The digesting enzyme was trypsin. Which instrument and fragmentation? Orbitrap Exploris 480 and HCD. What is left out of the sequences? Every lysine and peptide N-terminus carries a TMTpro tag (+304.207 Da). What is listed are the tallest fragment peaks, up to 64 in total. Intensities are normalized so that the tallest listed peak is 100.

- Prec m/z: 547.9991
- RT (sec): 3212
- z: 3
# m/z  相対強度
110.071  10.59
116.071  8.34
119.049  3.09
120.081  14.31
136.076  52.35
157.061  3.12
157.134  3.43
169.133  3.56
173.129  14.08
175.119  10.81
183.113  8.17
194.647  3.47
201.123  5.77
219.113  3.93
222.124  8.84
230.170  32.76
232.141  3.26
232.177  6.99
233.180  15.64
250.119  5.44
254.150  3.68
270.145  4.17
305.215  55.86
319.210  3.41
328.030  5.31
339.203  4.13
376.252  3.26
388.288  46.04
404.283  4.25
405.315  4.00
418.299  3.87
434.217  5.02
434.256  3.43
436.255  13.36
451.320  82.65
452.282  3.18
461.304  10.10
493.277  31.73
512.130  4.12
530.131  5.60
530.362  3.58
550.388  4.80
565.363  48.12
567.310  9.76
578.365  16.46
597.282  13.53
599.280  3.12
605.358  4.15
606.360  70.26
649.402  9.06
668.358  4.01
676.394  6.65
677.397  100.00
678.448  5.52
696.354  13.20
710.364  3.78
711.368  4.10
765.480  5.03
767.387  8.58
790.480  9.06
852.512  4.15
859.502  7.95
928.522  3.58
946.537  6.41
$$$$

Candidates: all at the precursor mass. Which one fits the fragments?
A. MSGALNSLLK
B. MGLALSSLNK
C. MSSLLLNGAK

(B)
Matched fragment ions of the b and y series: 2 for A, 10 for B and 2 for C.

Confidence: very strong, 99%
Peaks accounted for: 173.129 = int. LS-28, 183.113 = int. LS-18, 201.123 = int. LS, 305.215 = cleaved tag, 436.255 = b1, 451.320 = y1, 493.277 = b2, 565.363 = y2, 578.365 = a3, 606.360 = b3, 649.402 = a4, 677.397 = b4, 678.448 = y3, 765.480 = y4, 790.480 = b5, 852.512 = y5, 859.502 = b6-18, 946.537 = b7-18